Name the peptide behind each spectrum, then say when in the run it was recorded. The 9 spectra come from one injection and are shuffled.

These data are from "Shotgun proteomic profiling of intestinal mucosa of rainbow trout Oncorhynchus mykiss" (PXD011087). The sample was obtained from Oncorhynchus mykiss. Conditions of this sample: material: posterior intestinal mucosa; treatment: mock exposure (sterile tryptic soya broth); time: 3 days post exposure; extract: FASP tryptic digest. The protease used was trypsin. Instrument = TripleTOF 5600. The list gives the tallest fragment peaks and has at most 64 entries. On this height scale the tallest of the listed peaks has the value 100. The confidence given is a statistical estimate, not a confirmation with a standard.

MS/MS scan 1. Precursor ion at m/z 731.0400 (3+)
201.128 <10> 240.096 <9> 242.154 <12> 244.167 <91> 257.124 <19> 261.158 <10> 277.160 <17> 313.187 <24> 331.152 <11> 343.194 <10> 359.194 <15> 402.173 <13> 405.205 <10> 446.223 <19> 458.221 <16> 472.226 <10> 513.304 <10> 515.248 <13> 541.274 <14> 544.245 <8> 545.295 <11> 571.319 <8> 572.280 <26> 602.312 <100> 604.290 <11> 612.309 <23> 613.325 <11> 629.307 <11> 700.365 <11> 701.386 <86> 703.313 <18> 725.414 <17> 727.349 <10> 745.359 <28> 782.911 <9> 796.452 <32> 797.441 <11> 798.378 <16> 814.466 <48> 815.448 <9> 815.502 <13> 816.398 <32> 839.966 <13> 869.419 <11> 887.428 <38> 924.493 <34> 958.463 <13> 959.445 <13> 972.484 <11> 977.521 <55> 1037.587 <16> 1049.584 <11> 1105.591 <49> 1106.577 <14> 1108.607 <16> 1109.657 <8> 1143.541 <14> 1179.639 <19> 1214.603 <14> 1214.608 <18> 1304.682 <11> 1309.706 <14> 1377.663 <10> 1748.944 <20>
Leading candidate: ALC(+57.02)GLTEAAAQGAYLVGVSDPK
Confidence: confident
Also possible: none in contention
Matched peaks: {"y2": 244.167, "y3": 359.194, "y4": 446.223, "y5": 545.295, "y6": 602.312, "y7": 701.386, "y8": 814.466, "y9": 977.521, "y11": 1105.591, "y13": 1304.682, "b4": 402.173, "b7": 745.359, "b8": 816.398, "b9": 887.428, "b10": 958.463, "b12": 1143.541, "b13": 1214.603, "b14": 1377.663, "y8-H2O": 796.452, "y8-NH3": 797.441, "b7-H2O": 727.349, "b8-H2O": 798.378, "b9-H2O": 869.419, "int(AQG)": 257.124}
Retention time: 71.7 min

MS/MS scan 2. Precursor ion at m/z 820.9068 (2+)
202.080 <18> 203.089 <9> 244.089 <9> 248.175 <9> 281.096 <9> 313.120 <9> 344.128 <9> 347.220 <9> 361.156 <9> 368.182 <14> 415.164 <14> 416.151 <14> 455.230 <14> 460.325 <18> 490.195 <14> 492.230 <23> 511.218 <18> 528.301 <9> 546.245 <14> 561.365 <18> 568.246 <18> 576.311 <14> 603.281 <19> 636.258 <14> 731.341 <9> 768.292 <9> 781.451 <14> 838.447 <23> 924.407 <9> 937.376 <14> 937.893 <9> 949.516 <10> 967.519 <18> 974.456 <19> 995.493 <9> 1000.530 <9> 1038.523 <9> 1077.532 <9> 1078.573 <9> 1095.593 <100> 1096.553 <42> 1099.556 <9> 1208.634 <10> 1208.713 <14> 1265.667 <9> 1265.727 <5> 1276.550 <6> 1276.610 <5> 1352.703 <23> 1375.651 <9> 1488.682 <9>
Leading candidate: SSNSGLGAEGGYTLVTK
Confidence: confident
Also possible: none in contention
Matched peaks: {"y5": 561.365, "y7": 781.451, "y9": 967.519, "y12": 1208.634, "y13": 1265.667, "y14": 1352.703, "b6": 546.245, "b7": 603.281, "y9-H2O": 949.516, "b5-H2O": 415.164, "b15-H2O": 1375.651}
Retention time: 46.2 min

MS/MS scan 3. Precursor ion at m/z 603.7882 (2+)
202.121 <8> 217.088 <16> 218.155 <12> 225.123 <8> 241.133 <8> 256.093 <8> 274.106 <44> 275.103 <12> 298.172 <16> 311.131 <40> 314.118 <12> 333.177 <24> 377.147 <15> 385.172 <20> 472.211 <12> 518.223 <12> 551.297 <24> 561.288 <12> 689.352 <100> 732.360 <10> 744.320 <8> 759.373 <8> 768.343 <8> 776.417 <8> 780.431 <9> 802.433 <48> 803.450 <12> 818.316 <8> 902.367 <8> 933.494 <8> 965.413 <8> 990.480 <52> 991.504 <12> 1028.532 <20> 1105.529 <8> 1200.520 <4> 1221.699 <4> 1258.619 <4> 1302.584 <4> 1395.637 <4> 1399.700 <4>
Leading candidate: TDGMISPTADAK
Confidence: confident
Also possible: none in contention
Matched peaks: {"y3": 333.177, "y7": 689.352, "y8": 802.433, "y10": 990.480, "y11": 1105.529, "b3": 274.106, "b5": 518.223, "b3-H2O": 256.093, "int(PTAD)": 385.172}
Retention time: 31.0 min

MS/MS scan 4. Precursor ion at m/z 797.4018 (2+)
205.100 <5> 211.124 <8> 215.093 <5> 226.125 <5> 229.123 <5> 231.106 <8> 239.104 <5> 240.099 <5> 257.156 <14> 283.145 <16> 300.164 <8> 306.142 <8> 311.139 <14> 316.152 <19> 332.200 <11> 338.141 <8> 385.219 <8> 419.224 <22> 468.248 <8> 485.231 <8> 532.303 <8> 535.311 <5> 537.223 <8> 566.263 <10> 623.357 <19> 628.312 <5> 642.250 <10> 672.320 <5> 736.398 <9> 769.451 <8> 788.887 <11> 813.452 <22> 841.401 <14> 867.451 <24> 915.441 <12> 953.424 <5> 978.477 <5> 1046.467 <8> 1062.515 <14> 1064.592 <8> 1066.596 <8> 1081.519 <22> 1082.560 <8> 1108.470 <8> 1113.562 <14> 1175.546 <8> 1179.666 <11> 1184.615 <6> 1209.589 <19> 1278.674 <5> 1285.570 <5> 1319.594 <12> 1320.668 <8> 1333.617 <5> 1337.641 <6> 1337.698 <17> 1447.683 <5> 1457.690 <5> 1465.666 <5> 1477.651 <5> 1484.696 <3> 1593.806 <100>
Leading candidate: KQQQDVMGFLSANK
Confidence: confident
Also possible: none in contention
Matched peaks: {"y4": 419.224, "y5": 532.303, "y7": 736.398, "y8": 867.451, "y10": 1081.519, "y11": 1209.589, "y12": 1337.641, "b2": 257.156, "b3": 385.219, "b5": 628.312, "b8": 915.441, "b9": 1062.515, "b13": 1447.683, "b7-NH3": 841.401, "p-NH3²⁺": 788.887, "p": 1593.806}
Retention time: 51.6 min

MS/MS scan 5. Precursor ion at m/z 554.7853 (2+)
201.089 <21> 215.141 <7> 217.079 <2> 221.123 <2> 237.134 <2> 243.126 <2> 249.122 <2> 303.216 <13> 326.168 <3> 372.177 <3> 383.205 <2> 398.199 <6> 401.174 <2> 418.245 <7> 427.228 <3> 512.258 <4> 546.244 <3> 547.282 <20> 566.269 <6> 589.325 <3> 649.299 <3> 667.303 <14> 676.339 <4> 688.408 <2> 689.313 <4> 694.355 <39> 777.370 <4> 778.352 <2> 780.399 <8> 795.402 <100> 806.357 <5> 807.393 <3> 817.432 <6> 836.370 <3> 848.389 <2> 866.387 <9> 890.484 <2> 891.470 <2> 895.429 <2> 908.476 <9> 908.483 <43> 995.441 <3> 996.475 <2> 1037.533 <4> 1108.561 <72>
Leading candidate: AEITFEDRK
Confidence: confident
Also possible: none in contention
Matched peaks: {"y2": 303.216, "y3": 418.245, "y4": 547.282, "y5": 694.355, "y6": 795.402, "y6²⁺": 398.199, "y7": 908.483, "y8": 1037.533, "b2": 201.089, "b7": 806.357, "y5-H2O": 676.339, "y7-H2O": 890.484, "y7-NH3": 891.470, "p": 1108.561, "int(IT)": 215.141, "int(TF)": 249.122}
Retention time: 29.9 min

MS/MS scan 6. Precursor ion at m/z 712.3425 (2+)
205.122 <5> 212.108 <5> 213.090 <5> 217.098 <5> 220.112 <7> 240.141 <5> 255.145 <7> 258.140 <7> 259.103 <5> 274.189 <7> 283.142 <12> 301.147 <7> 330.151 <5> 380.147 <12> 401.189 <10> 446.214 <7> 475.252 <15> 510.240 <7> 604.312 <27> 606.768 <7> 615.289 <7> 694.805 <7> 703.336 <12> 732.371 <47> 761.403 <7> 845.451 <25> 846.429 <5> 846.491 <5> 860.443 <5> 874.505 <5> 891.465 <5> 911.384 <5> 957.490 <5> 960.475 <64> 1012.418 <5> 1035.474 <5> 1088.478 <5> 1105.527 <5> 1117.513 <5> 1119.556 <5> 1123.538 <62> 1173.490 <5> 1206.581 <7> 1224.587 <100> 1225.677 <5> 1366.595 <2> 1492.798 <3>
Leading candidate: AQTYDLQESNVR
Confidence: confident
Also possible: none in contention
Matched peaks: {"y2": 274.189, "y5": 604.312, "y6": 732.371, "y7": 845.451, "y8": 960.475, "y9": 1123.538, "y10": 1224.587, "b3": 301.147, "y9-H2O": 1105.527, "y10-H2O": 1206.581, "b3-H2O": 283.142, "p-H2O²⁺": 703.336, "int(TYD)": 380.147}
Retention time: 34.9 min

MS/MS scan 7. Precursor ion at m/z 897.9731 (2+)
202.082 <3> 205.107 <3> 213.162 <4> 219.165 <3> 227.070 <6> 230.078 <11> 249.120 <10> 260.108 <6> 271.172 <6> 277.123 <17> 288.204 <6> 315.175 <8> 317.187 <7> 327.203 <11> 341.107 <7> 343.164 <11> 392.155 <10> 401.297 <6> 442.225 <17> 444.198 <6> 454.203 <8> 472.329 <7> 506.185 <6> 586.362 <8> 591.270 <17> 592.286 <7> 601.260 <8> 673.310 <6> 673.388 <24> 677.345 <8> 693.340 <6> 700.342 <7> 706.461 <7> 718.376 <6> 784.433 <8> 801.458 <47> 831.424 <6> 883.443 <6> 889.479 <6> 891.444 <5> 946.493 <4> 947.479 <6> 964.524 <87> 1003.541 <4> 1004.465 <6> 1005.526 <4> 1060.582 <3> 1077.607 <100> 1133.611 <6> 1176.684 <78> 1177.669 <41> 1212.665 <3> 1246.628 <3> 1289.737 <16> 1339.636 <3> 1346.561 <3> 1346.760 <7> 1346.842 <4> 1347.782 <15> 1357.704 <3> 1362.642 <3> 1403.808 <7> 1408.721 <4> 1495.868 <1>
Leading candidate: FEDGGLVLYQSNAILR
Confidence: confident
Also possible: none in contention
Matched peaks: {"y2": 288.204, "y4": 472.329, "y5": 586.362, "y6": 673.388, "y7": 801.458, "y8": 964.524, "y9": 1077.607, "y10": 1176.684, "y11": 1289.737, "y12": 1346.760, "y13": 1403.808, "b2": 277.123, "b5": 506.185, "b8": 831.424, "y2-NH3": 271.172, "y7-NH3": 784.433, "y8-H2O": 946.493, "y8-NH3": 947.479, "y9-NH3": 1060.582, "b6-H2O": 601.260, "b7-H2O": 700.342, "a2": 249.120, "int(SN)": 202.082, "int(LV)": 213.162, "int(DGG)": 230.078, "int(GGLV)": 327.203, "int(DGGL)": 343.164}
Retention time: 70.8 min

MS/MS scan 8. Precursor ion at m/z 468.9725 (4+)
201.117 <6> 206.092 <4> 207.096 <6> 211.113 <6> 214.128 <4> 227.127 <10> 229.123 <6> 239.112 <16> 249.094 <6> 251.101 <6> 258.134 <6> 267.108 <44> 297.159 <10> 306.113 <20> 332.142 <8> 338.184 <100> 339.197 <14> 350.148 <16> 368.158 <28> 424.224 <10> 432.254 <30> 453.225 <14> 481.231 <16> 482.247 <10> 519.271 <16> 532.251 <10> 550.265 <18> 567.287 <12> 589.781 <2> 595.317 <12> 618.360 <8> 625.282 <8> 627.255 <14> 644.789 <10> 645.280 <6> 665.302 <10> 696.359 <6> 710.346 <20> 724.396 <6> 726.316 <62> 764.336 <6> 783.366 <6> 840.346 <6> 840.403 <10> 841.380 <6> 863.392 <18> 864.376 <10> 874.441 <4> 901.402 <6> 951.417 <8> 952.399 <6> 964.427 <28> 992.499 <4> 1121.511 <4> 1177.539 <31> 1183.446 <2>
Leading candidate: HETISQGGVTHC(+57.02)IDYR
Confidence: confident
Also possible: none in contention
Matched peaks: {"y2": 338.184, "y5": 726.316, "y6": 863.392, "y7": 964.427, "y8²⁺": 532.251, "y10": 1177.539, "b2": 267.108, "b3": 368.158, "y11-NH3²⁺": 644.789, "b2-H2O": 249.094, "b3-H2O": 350.148, "b5-H2O": 550.265, "b10-H2O": 992.499, "b12-H2O²⁺": 645.280, "b15-NH3²⁺": 841.380, "a2": 239.112}
Retention time: 34.0 min

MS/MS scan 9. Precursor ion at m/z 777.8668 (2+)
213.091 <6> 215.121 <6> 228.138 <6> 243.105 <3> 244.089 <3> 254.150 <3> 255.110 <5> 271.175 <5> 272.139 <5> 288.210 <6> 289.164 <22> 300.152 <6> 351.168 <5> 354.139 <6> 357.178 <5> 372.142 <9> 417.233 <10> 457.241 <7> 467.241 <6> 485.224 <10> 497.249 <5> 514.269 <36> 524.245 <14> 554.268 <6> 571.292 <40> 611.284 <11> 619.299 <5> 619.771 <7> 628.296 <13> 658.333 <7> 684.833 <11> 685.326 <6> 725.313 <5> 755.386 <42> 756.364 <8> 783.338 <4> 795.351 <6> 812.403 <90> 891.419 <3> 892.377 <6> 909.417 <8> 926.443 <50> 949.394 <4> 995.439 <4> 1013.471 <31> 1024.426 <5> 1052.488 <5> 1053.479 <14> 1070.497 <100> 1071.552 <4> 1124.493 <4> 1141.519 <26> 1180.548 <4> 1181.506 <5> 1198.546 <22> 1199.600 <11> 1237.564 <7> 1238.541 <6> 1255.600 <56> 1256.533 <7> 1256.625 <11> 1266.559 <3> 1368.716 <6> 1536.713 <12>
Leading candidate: GEIGGAGSNGPSGPQGGR
Confidence: confident
Also possible: none in contention
Matched peaks: {"y3": 289.164, "y5": 514.269, "y6": 571.292, "y7": 658.333, "y8": 755.386, "y9": 812.403, "y10": 926.443, "y11": 1013.471, "y12": 1070.497, "y13": 1141.519, "y14": 1198.546, "y15": 1255.600, "y15²⁺": 628.296, "y16²⁺": 684.833, "b3": 300.152, "b4": 357.178, "b15": 1266.559, "y3-NH3": 272.139, "y5-NH3": 497.249, "y6-NH3": 554.268, "y10-NH3": 909.417, "y12-H2O": 1052.488, "y12-NH3": 1053.479, "y13-NH3": 1124.493, "y14-H2O": 1180.548, "y14-NH3": 1181.506, "y15-H2O": 1237.564, "y15-NH3": 1238.541, "y15-H2O²⁺": 619.299, "y15-NH3²⁺": 619.771, "b7-H2O": 524.245, "b8-H2O": 611.284, "b9-H2O": 725.313, "b10-NH3": 783.338, "b13-NH3": 1024.426}
Retention time: 22.9 min